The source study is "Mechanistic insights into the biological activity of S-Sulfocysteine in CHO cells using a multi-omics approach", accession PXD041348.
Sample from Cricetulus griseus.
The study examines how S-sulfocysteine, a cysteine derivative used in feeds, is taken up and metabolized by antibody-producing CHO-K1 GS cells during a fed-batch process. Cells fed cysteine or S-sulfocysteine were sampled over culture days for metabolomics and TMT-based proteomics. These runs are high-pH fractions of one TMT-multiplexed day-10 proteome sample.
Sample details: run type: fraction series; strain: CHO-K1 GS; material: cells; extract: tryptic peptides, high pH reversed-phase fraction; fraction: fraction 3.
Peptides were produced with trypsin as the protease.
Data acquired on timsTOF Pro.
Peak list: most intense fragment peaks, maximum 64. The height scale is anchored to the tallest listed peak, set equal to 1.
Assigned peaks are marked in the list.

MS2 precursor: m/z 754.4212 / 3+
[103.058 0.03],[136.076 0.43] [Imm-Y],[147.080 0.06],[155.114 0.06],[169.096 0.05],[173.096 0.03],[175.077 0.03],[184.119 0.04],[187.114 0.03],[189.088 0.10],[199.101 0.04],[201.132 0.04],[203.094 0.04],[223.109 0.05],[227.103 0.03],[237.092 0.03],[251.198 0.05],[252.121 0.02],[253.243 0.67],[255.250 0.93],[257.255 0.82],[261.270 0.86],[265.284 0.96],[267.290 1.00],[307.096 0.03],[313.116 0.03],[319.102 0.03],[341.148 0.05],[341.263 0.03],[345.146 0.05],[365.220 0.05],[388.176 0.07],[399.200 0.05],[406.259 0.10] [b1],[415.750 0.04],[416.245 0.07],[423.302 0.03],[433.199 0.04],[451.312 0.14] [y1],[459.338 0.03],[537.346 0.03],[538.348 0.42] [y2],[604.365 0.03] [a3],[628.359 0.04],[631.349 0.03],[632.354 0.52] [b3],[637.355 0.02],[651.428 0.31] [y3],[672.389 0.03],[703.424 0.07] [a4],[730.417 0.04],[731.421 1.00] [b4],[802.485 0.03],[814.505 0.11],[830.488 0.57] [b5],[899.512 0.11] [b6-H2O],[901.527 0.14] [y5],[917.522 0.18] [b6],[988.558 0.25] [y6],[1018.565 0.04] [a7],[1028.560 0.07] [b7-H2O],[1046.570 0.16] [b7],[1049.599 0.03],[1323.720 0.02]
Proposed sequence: [+304.2071]-TPEVVSEQVSSYLSK[+304.2071]
Confidence: 0.99
PTMs: a TMTpro tag on the N-terminus and a TMTpro tag on K15 | Formula: C88[13C]14H167N19[15N]4O33 | Theoretical neutral mass: 2260.2448 Da | Mass error: -1.3 ppm | Share of listed intensity explained: 40% | Cleavages seen: 11 of 14 | Protein match: Cytosolic non-specific dipeptidase (Cndp2, G3I692) | Protein's organism: Cricetulus griseus | Precursor neutral mass: 2260.242 Da | Termini: one end was not made by the enzyme | Order not fixed by the main ion series: P2-E3, Q8-V9, S11-Y12